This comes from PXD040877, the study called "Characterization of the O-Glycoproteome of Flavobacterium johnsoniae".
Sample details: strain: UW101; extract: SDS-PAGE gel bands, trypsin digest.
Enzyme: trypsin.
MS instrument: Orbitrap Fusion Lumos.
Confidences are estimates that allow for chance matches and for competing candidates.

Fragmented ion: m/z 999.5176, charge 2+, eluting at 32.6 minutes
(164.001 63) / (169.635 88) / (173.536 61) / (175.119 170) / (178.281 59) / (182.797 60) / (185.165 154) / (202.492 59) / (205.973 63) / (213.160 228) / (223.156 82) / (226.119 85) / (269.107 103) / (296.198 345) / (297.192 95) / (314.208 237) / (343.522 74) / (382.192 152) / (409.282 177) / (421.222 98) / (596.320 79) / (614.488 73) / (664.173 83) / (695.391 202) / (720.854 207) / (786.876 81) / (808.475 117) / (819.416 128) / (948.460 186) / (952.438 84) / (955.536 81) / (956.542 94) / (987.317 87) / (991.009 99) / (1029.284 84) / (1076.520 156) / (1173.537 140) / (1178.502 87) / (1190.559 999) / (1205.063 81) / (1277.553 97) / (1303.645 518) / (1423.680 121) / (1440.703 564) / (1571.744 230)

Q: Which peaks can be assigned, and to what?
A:
175.12  y1 +R
819.42  y7
948.46  y8 +E
1076.52  y9 +Q
1190.56  y10 +N
1303.65  y11 +I
1440.70  y12 +H
720.85  y12^2
1571.74  y13 +M
213.16  b2 +IV
314.21  b3 +T
695.39  b6 +LMH
808.48  b7 +I
1173.54  y10-NH3
1423.68  y12-NH3
296.20  b3-H2O
409.28  b4-H2O
185.17  a2
991.01  parent-NH3^2
269.11  internal-MH
382.19  internal-LMH

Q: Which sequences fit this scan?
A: IVTLMHINQENC[Carbamidomethyl]GTLVR
Assignment confidence: high

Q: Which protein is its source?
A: Uncharacterized protein (Fjoh_4600, A5FB20), residues 100 to 116.

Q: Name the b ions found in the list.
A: b2, b3, b6 and b7.